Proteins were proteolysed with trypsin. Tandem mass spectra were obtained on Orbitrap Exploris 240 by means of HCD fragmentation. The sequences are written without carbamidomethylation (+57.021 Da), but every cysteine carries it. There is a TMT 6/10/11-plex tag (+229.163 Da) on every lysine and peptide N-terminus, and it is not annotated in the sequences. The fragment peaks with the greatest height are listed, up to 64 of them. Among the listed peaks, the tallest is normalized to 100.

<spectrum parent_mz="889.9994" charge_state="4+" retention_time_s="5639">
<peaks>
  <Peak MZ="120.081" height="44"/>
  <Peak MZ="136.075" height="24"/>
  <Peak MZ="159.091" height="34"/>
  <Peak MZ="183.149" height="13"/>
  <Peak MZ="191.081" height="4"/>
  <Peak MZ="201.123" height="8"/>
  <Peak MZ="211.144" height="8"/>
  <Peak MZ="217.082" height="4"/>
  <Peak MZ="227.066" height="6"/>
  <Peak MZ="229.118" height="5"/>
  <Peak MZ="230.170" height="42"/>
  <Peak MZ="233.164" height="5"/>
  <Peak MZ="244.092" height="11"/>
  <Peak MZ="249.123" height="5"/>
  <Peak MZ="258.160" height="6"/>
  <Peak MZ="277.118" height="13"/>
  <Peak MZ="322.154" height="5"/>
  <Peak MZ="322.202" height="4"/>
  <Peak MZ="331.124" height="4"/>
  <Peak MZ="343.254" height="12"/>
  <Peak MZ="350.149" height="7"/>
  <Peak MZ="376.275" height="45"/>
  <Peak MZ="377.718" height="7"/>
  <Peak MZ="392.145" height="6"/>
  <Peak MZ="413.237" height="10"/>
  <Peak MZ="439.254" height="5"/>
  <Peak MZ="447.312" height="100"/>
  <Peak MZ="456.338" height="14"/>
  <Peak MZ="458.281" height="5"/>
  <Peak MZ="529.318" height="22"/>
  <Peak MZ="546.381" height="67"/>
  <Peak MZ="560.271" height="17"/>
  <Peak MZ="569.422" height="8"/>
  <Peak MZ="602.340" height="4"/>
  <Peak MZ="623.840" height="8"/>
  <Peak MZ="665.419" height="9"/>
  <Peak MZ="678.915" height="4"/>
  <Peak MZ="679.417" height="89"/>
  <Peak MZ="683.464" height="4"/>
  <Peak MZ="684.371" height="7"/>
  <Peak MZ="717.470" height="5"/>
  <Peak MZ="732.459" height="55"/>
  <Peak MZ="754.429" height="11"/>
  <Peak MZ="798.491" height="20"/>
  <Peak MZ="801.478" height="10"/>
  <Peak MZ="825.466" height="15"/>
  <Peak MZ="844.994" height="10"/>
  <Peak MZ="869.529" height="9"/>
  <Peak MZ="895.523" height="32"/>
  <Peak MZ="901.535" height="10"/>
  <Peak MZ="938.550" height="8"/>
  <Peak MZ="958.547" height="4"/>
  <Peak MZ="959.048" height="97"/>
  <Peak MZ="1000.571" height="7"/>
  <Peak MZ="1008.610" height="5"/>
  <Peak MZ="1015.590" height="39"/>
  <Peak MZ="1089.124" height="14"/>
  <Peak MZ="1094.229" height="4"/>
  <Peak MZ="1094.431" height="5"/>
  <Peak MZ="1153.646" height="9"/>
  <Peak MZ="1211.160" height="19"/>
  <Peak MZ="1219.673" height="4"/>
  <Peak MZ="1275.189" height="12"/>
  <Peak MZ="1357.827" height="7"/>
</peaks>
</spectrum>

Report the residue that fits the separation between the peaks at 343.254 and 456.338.
With a residue mass of 113.084, leucine or isoleucine (L/I) matches the gap of 113.084.

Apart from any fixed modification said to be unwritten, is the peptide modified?
No modifications to list.

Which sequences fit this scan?
LIINDAMKPFSLDIFEDQLYWVAK
Estimated probability: 99%

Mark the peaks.
Imm-F = 120.08 | Imm-Y = 136.08 | Imm-W = 159.09 | int(SL) = 201.12 | int(LD) = 229.12 | whole tag = 230.17 | int(DQ) = 244.09 | int(FE-CO) = 249.12 | int(FE) = 277.12 | int(YW-CO) = 322.15 | b1 = 343.25 | int(YW) = 350.15 | y1 = 376.28 | int(FED) = 392.15 | y2 = 447.31 | b2 = 456.34 | y3 = 546.38 | int(PFSLD) = 560.27 | b3 = 569.42 | b8^2+ = 679.42 | b4 = 683.46 | y4 = 732.46 | b5 = 798.49 | b10^2+ = 801.48 | b11^2+ = 844.99 | b6 = 869.53 | y5 = 895.52 | b12^2+ = 901.54 | b13^2+ = 959.05 | b7 = 1000.57 | y6 = 1008.61 | b14^2+ = 1015.59 | b15^2+ = 1089.12 | b16^2+ = 1153.65 | b17^2+ = 1211.16 | b18^2+ = 1275.19 | b8 = 1357.83

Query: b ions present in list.
b1, b2, b3, b4, b5, b6, b7, b8, b10, b11, b12, b13, b14, b15, b16, b17 and b18.

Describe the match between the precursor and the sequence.
The m/z should be 889.9988 in theory, so the error is +0.7 ppm.